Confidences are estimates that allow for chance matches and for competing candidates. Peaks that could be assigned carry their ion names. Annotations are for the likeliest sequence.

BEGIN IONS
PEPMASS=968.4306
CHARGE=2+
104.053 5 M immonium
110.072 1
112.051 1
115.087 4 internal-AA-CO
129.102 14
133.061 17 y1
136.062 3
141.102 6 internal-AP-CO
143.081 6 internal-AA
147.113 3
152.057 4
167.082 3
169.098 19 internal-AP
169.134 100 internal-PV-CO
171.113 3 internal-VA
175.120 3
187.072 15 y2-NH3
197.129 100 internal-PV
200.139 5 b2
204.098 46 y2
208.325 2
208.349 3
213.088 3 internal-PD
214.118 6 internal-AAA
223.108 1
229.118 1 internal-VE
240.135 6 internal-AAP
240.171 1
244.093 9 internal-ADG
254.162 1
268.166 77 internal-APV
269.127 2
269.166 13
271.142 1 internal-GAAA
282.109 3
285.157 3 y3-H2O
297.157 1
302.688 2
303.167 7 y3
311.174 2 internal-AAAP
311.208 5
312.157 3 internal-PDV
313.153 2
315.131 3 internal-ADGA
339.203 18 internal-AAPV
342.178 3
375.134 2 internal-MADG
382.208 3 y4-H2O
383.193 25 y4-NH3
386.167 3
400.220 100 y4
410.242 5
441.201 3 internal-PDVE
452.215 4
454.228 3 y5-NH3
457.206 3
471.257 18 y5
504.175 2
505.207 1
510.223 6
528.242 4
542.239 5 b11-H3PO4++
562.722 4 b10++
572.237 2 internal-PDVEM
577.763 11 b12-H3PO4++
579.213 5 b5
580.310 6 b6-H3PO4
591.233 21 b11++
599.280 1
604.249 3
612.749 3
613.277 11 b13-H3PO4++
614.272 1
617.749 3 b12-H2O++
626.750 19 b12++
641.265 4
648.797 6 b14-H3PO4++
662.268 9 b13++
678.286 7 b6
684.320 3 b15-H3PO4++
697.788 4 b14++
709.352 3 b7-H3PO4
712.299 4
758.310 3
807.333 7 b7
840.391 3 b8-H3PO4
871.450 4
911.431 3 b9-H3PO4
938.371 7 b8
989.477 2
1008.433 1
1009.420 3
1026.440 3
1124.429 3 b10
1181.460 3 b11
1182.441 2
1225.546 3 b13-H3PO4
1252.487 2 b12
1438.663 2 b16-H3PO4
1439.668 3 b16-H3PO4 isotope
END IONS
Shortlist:
1. KAS(ph)PDVEMADGAAAAAPVAN, 99%
PTMs: phosphorylation on S3; Elemental formula: C77H127N22O32PS; Monoisotopic mass: 1934.8445 Da; Error: +1.1 ppm; Backbone bonds with an ion: 15 of 19; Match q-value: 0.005; From protein: FRQ-interacting RNA helicase (frh, Q1K502); Location: 19-38; Cleavage: one end was not made by the enzyme; Residues the ladder does not order: K1-A2, S3-D5, A9-D10

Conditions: The analysed material came from Neurospora crassa. Experimental condition: strain: FGSC 2489; genotype: wild type; medium: Vogel's salts, pre-grown on 2% sucrose; treatment: glucomannodextrins; dose: 2 mM; time: 2 minute; extract: IMAC phosphopeptide enrichment. The protein sample was treated with trypsin for digestion. Which instrument? Q Exactive.